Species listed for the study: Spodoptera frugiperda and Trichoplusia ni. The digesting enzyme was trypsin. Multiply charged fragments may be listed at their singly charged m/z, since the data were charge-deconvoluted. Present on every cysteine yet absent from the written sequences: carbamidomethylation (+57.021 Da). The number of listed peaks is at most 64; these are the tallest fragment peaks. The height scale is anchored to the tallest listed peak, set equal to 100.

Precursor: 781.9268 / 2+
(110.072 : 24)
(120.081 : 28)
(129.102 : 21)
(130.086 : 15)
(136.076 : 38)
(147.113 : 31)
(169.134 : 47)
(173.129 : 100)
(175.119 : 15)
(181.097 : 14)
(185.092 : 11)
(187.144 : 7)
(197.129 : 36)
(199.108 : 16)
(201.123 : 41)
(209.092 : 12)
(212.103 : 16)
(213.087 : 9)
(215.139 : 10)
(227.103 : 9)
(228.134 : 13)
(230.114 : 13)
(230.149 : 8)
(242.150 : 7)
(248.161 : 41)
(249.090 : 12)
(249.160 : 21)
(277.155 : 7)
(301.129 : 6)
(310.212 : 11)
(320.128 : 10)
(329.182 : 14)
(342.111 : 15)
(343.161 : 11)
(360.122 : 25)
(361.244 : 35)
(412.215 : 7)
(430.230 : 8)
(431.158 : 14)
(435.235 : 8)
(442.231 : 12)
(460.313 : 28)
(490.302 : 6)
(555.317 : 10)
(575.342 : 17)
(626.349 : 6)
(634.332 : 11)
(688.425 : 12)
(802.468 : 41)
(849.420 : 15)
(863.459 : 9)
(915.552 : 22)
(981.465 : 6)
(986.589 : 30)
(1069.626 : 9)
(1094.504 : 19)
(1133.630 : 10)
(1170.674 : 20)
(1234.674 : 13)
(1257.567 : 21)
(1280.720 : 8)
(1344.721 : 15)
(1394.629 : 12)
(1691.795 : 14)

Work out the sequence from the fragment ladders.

A precursor at m/z 781.9268 with charge 2+ means a neutral mass of 1561.839 Da.

In the y series, reading runs from the C-terminus and begins at water plus a proton (19.018):
y1 147.113: +128.095 = K
y2 248.161: +101.048 = T
y3 361.244: +113.083 = L/I
y4 460.313: +99.069 = V
y5 575.342: +115.029 = D
y6 688.425: +113.083 = L/I
y7 802.468: +114.043 = N
y8 915.552: +113.084 = L/I
y9 986.589: +71.037 = A
y10 1133.630: +147.041 = M(+15.99)
y11 1234.674: +101.044 = T
MH+ exceeds the last y ion by 328.17, corresponding to a stretch that the mass alone does not identify

b series read N-terminus first; origin at a proton (1.007):
b2 201.123: +200.116 = a mass that would fit L/I + S, or T + V
b3 329.182: +128.059 = Q
b4 430.230: +101.048 = T

Sequence with mass gaps: [200.116 Da]QTM(+15.99)ALNLDVLTK. L stands for leucine or isoleucine, which have the same mass.

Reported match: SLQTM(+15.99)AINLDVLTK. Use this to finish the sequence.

200.116 = SL (calculated 200.116)
Total: 1561.839 Da calculated, 1561.839 Da from the precursor.

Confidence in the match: very strong
Matched peaks: y1 147.113 | y2 248.161 | y3 361.244 | y4 460.313 | y5 575.342 | y6 688.425 | y7 802.468 | y8 915.552 | y9 986.589 | y10 1133.630 | y11 1234.674 | b2 201.123 | b3 329.182 | b4 430.230 | y1-18 129.102 | y1-17 130.086 | y2-18 230.149 | y10-64 1069.626 | y11-64 1170.674 | y12-18 1344.721 | b4-18 412.215 | a2 173.129 | int(LT-28) 187.144 | int(LT-18) 197.129 | int(QT-18) 212.103 | int(LT) 215.139 | int(IN) 228.134 | int(QT) 230.114 | int(LQ) 242.150 | int(TM(+15.99)) 249.090 | int(TM(+15.99)A) 320.128 | int(NLD) 343.161 | int(NLDV) 442.231